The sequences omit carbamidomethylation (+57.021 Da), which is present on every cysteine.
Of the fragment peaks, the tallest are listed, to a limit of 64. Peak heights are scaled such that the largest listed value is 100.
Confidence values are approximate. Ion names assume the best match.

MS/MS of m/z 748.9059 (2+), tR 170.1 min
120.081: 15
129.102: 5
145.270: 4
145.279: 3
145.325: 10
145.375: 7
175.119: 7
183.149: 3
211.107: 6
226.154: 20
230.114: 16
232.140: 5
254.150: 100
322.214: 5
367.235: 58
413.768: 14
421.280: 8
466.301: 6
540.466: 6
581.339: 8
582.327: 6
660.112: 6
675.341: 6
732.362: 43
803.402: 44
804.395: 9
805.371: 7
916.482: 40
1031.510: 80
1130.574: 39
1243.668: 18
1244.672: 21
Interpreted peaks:
254.15: b(2)
1031.51: y(10)
367.24: b(3)
803.40: y(8)
732.36: y(7)
916.48: y(9)
1130.57: y(11)
1244.67: y(12) 13C
226.15: a(2)
1243.67: y(12)
175.12: y(1)
675.34: y(6)
466.30: b(4)
232.14: y(2)
Proposed peptide: (+26.02)-LNLVDLAGSENIGR, probability 0.85; else something else, probability 0.15
Precursor mass error: -1.5 ppm | Backbone bonds with an ion: 9 of 13 | Observed mass: 1495.797 Da | Order taken from the database: L1-N2, S9-I12

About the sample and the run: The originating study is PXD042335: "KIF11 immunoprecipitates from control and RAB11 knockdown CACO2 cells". The biological material was derived from Homo sapiens. Conditions of this sample: strain: Caco2; material: cell lysate immunoprecipitate; genotype: RAB11 knockdown; treatment: anti-KIF11 immunoprecipitation. The protein sample was treated with trypsin for digestion. Setup: Q Exactive HF, HCD.